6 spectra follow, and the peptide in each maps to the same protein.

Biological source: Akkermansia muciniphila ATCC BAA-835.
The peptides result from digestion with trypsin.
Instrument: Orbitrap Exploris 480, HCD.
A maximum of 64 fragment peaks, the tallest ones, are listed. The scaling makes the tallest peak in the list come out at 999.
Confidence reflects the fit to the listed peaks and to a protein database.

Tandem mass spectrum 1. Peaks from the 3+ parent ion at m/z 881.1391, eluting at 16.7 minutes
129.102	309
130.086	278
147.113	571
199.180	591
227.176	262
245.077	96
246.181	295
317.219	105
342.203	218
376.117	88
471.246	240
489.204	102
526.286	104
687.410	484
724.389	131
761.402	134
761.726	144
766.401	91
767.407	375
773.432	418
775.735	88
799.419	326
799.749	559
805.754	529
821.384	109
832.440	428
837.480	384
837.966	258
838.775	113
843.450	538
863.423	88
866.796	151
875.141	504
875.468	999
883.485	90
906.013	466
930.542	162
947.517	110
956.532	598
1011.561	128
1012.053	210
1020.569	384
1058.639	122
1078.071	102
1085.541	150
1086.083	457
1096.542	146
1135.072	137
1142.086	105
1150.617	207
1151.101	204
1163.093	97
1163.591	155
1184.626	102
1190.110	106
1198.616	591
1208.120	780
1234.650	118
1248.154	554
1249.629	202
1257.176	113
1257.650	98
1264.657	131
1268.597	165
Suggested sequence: ILDEMQTHKGDTTLKTRENLAVK
Reliability: 0.99
Assigned peaks: precursor-NH3³⁺ (875.468), y21²⁺ (1208.120), y17²⁺ (956.532), a2 (199.180), b21²⁺ (1198.616), y1 (147.113), b22²⁺ (1248.154), y22³⁺ (843.450), y21³⁺ (805.754), precursor-H2O³⁺ (875.141), y12²⁺ (687.410), y16²⁺ (906.013), y19²⁺ (1086.083), y14²⁺ (773.432), y15²⁺ (837.480), y18²⁺ (1020.569), y20³⁺ (767.407), y1-H2O (129.102), y2 (246.181), y1-NH3 (130.086), b2 (227.176), b4 (471.246), b3 (342.203), y18-NH3²⁺ (1012.053), y20²⁺ (1150.617), b11 (1268.597), y8 (930.542), b20²⁺ M+1 (1163.591), b9 (1096.542), y22²⁺ (1264.657), y18-H2O²⁺ (1011.561), y9 (1058.639), b21-NH3²⁺ (1190.110), y20-NH3²⁺ (1142.086), y3 (317.219), internal LDEM (489.204), b20²⁺ (1163.093), internal DE (245.077), internal DEM (376.117)

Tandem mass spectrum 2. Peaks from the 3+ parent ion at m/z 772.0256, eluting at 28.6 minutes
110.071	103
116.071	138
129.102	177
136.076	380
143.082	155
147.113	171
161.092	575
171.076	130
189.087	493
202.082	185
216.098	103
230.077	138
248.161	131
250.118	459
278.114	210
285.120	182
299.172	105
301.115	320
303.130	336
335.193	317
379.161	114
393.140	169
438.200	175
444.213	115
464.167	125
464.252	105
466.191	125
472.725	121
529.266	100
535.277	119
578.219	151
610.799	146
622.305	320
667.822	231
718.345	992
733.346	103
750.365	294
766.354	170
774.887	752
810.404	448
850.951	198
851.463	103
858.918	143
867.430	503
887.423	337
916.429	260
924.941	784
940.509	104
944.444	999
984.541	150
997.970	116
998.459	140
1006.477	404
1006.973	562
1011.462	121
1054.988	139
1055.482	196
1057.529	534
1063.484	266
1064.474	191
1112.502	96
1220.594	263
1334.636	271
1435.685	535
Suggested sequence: TSNYDNAITNYLGHQSAESTK
Reliability: 0.99
Assigned peaks: y9 (944.444), y13²⁺ (718.345), y17²⁺ (924.941), y14²⁺ (774.887), a2 (161.092), y18²⁺ M+1 (1006.973), y13 (1435.685), y10 (1057.529), y16²⁺ (867.430), b2 (189.087), internal NY-CO (250.118), y15²⁺ (810.404), y18²⁺ (1006.477), imm(Y) (136.076), y8 (887.423), b3 (303.130), internal DNA (301.115), y6 (622.305), y3 (335.193), y7 (750.365), y12 (1334.636), y19²⁺ (1063.484), y11 (1220.594), y17-NH3²⁺ (916.429), y12²⁺ (667.822), internal NY (278.114), y19-NH3²⁺ M+1 (1055.482), internal SN (202.082), b3-H2O (285.120), y1-H2O (129.102), a4 (438.200), y1 (147.113), precursor-NH3³⁺ (766.354), internal NYD (393.140), y11²⁺ (610.799), y16-NH3²⁺ (858.918), y19-NH3²⁺ (1054.988), y2-NH3²⁺ (116.071), internal DN (230.077), y2 (248.161), b2-H2O (171.076), b4 (466.191), y9²⁺ (472.725), y5 (535.277), y8²⁺ (444.213), internal TNY (379.161), internal NAI (299.172), internal TN (216.098), imm(H) (110.071), y10²⁺ (529.266)

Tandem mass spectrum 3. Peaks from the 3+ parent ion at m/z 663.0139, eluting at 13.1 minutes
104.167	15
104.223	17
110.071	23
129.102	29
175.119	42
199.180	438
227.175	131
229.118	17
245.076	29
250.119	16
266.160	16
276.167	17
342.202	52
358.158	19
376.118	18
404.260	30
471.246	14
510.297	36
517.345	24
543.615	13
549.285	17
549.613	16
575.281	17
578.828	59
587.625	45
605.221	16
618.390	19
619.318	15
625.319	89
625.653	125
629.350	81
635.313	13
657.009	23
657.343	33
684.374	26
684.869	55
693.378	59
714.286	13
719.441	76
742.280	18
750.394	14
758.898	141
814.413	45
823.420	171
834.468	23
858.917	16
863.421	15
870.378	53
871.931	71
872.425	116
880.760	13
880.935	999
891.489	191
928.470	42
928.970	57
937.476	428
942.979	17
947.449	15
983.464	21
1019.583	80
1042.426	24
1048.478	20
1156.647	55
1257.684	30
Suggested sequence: ILDEMQTHKGDTTLKTR
Reliability: 0.99
Assigned peaks: y15²⁺ (880.935), a2 (199.180), y16²⁺ (937.476), y8 (891.489), y14²⁺ (823.420), y13²⁺ (758.898), b2 (227.175), y16³⁺ M+1 (625.653), y15-NH3²⁺ (872.425), y16³⁺ (625.319), y11²⁺ (629.350), y9 (1019.583), y6 (719.441), y15-H2O²⁺ (871.931), y10²⁺ (578.828), y12²⁺ (693.378), y16-NH3²⁺ (928.970), y10 (1156.647), y12-NH3²⁺ (684.869), b3 (342.202), y15³⁺ (587.625), y14-H2O²⁺ (814.413), y16-H2O²⁺ (928.470), y1 (175.119), y9²⁺ (510.297), precursor-NH3³⁺ (657.343), y3 (404.260), y11 (1257.684), internal DE (245.076), y12-H2O²⁺ (684.374), y4 (517.345), imm(H) (110.071), precursor-H2O³⁺ (657.009), y7 (834.468), internal LDE (358.158), y5 (618.390), internal DEM (376.118), y2 (276.167), y14³⁺ (549.285), internal LD (229.118), internal HK (266.160), b4 (471.246)

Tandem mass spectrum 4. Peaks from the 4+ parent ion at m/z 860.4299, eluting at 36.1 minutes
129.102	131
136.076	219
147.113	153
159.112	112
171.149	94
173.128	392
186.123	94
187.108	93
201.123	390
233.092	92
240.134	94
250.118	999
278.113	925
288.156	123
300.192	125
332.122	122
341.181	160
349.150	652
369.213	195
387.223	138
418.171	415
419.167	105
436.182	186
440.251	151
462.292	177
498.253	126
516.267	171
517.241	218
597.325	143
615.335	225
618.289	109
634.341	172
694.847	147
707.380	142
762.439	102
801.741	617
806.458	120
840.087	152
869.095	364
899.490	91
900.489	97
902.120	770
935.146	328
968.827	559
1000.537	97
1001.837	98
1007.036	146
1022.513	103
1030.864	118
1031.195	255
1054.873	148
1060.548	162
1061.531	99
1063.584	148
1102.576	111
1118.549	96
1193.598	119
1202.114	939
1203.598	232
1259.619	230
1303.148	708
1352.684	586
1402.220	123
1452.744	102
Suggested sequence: NYASVTVVSDPADYARILDEMQTHKGDTTLK
Reliability: 0.99
Assigned peaks: a2 (250.118), y21²⁺ (1202.114), b2 (278.113), y24³⁺ (902.120), y23²⁺ (1303.148), b3 (349.150), y21³⁺ (801.741), y24²⁺ (1352.684), y26³⁺ (968.827), b4-H2O (418.171), internal VT-CO (173.128), internal VT (201.123), y23³⁺ (869.095), y25³⁺ (935.146), y28³⁺ M+1 (1031.195), y11 (1259.619), imm(Y) (136.076), b5-H2O (517.241), b4 (436.182), y4 (462.292), y6 (634.341), y18²⁺ (1060.548), y1 (147.113), y22³⁺ (840.087), y12²⁺ (694.847), internal SVTV (387.223), y1-H2O (129.102), internal VTV (300.192), y25²⁺ (1402.220), internal SVT (288.156), b3-NH3 (332.122), y21-NH3²⁺ (1193.598), y28³⁺ (1030.864), internal SV-CO (159.112), b6-H2O (618.289), y26²⁺ (1452.744), y7 (762.439), y27³⁺ (1001.837), y8 M+1 (900.489), y9 (1000.537), internal KG (186.123), internal SV (187.108), y8 (899.490)

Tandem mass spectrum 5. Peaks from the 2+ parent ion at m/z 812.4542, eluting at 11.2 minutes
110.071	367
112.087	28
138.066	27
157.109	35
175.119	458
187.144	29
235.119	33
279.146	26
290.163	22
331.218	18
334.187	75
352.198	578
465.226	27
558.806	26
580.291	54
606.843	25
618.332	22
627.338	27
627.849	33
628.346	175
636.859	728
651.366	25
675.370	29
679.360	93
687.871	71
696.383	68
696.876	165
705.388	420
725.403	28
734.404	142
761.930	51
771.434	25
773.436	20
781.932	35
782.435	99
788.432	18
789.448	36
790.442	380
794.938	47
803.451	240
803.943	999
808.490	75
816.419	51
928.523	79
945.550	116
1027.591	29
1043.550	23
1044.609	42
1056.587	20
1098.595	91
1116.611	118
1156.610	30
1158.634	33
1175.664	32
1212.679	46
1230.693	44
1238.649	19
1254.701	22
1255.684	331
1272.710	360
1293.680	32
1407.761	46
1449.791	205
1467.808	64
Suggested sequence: TLHPMVHGGLLHRR
Reliability: 0.99
Assigned peaks: precursor-NH3²⁺ (803.943), y11²⁺ (636.859), b3 (352.198), y1 (175.119), y12²⁺ (705.388), imm(H) (110.071), y11 (1272.710), y11-NH3 (1255.684), precursor-H2O²⁺ (803.451), b13 (1449.791), y11-NH3²⁺ (628.346), y12-NH3²⁺ (696.876), y8 (945.550), b6 (679.360), y8-NH3 (928.523), b3-H2O (334.187), y7 (808.490), b5 (580.291), y13²⁺ (761.930), b7 (816.419), y9 (1044.609), y1-H2O (157.109), y10-NH3 (1158.634), internal HP (235.119), b12 (1293.680), y10 (1175.664), y9-NH3 (1027.591), a2 (187.144), b13²⁺ (725.403), imm(R-NH3) (112.087), internal HPMV (465.226), a6 (651.366), b10 (1043.550), y2 (331.218)

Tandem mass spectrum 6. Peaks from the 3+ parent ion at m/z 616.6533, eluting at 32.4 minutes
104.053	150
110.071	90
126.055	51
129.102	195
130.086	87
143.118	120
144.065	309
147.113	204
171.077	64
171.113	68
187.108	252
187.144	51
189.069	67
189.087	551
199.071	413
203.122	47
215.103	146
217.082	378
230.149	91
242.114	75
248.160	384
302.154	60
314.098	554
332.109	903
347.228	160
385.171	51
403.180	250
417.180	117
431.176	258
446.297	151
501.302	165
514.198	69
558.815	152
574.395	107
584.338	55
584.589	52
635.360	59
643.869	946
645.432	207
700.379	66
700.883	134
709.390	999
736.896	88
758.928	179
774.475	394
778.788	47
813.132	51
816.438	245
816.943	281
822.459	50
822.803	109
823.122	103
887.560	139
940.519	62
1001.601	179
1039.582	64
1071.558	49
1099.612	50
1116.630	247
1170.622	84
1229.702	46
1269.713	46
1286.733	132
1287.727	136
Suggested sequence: DTDVMGLDNLEAKVVTK
Reliability: 0.99
Assigned peaks: y13²⁺ (709.390), y12²⁺ (643.869), b3 (332.109), b3-H2O (314.098), a2 (189.087), b2-H2O (199.071), y7 (774.475), y2 (248.160), b2 (217.082), y15²⁺ M+1 (816.943), b4 (431.176), internal DV-CO (187.108), a4 (403.180), y10 (1116.630), y15²⁺ (816.438), y6 (645.432), y1 (147.113), y1-H2O (129.102), y9 (1001.601), y14²⁺ (758.928), y9²⁺ (501.302), y3 (347.228), y10²⁺ (558.815), y4 (446.297), imm(M) (104.053), internal DV (215.103), y8 (887.560), y12 M+1 (1287.727), y13-NH3²⁺ (700.883), y12 (1286.733), internal GL-CO (143.118), internal MGLD (417.180), y5 (574.395), y2-H2O (230.149), y1-NH3 (130.086), internal GL (171.113), internal MG (189.069), y13-H2O²⁺ (700.379), internal MGL (302.154), y12-NH3²⁺ (635.360), y10-NH3 (1099.612), y11 (1229.702), y12-NH3 (1269.713)

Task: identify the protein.
Bifunctional purine biosynthesis protein PurH (purH, B2URE6).

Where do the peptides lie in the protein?
TLHPMVHGGLLHRR (66-79), NYASVTVVSDPADYARILDEMQTHKGDTTLK (138-168), ILDEMQTHKGDTTLKTR (154-170), ILDEMQTHKGDTTLKTRENLAVK (154-176), TSNYDNAITNYLGHQSAESTK (181-201), DTDVMGLDNLEAKVVTK (376-392).

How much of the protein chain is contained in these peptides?
Covered: 91 of 515 residues = 18%.